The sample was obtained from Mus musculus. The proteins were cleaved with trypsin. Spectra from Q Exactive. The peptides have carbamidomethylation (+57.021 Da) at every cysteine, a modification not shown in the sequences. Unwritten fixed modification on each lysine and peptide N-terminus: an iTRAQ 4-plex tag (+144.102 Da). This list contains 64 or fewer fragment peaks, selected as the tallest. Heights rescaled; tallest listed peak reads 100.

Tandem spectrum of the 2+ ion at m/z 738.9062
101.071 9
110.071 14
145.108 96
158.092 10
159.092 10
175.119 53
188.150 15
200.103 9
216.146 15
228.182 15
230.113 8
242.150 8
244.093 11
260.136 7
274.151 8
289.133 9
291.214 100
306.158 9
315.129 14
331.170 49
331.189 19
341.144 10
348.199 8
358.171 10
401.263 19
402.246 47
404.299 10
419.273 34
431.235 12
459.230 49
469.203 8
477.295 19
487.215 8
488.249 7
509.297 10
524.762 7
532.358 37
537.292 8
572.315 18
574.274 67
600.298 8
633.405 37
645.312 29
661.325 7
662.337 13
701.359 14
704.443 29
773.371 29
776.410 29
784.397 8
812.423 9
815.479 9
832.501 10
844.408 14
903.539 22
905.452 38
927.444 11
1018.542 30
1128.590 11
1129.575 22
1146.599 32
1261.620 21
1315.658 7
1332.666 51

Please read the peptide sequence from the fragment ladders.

The neutral mass calculated from the precursor m/z 738.9062 and charge 2+ is 1475.798 Da.

From a start of water plus a proton (19.018), the y ions read from the C-terminal end:
y1 291.214: +272.196 = K(+144.10)
y2 419.273: +128.059 = Q
y3 532.358: +113.085 = L/I
y4 633.405: +101.047 = T
y5 704.443: +71.038 = A
y6 832.501: +128.058 = Q
y7 903.539: +71.038 = A
What remains between the final y ion and the whole peptide (MH+)? 573.27 = a gap of unknown composition

b ladder from the N-terminus, baseline proton = 1.007:
b1 331.189: +330.182 = W with the terminal +144.10
b3 574.274: +243.085 = possibly D + Q, or E + N, or G + W
b4 645.312: +71.038 = A
b5 773.371: +128.059 = Q
b6 844.408: +71.037 = A

Reading, N- to C-terminus: W[243.085 Da]AQATLQK (unresolved stretches are given as masses). Each L may be isoleucine.

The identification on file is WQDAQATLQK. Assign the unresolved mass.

243.085 Da is QD, whose residues add up to 243.086.
Whole peptide: calculated 1475.798 Da, measured 1475.798.

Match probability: 0.99
Labelled peaks: 291.214 -> y1+; 145.108 -> intact tag; 574.274 -> b3+; 402.246 -> y2-NH3+; 633.405 -> y4+; 532.358 -> y3+; 419.273 -> y2+; 645.312 -> b4+; 704.443 -> y5+; 773.371 -> b5+; 903.539 -> y7+; 331.189 -> b1+; 401.263 -> y2-H2O+; 844.408 -> b6+; 315.129 -> int. QDA; 927.444 -> b7-H2O+; 832.501 -> y6+; 159.092 -> imm W; 815.479 -> y6-NH3+; 101.071 -> imm Q